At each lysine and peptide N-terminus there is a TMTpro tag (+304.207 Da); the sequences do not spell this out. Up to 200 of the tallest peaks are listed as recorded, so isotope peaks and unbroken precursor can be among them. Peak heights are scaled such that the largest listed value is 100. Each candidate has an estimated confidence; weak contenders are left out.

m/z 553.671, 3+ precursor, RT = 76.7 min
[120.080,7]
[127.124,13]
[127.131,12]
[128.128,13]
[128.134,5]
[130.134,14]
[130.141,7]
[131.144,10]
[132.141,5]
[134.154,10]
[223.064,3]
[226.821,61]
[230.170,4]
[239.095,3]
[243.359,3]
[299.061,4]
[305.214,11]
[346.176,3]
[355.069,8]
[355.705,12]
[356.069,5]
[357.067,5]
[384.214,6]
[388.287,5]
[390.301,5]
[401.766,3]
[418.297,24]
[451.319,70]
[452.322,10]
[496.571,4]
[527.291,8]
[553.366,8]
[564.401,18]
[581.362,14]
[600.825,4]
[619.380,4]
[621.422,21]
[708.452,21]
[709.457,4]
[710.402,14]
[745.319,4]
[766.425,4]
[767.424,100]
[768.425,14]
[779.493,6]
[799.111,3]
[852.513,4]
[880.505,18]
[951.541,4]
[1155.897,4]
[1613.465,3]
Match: LYEGLASGLK
ID confidence: near certain, 99%
Runners-up: n/a
Share of listed intensity explained: 72% | Backbone bonds with an ion: 9 of 9 | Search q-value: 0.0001 | Order not fixed by the main ion series: none
Assignments:
  767.42 b4
  451.32 y1
  418.30 b1
  708.45 y4
  621.42 y3
  880.51 b5
  564.40 y2
  710.40 b3
  581.36 b2
  130.13 reporter ion
  768.43 b4 isotope
  128.13 reporter ion
  127.12 reporter ion
  127.13 reporter ion
  305.21 whole tag
  131.14 reporter ion
  134.15 reporter ion
  452.32 y1 isotope
  130.14 reporter ion
  779.49 y5
  132.14 reporter ion
  390.30 a1
  128.13 reporter ion
  709.46 y4 isotope
  852.51 a5
  951.54 b6

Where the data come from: Digestion: trypsin. Analysis was carried out on Orbitrap Fusion Lumos.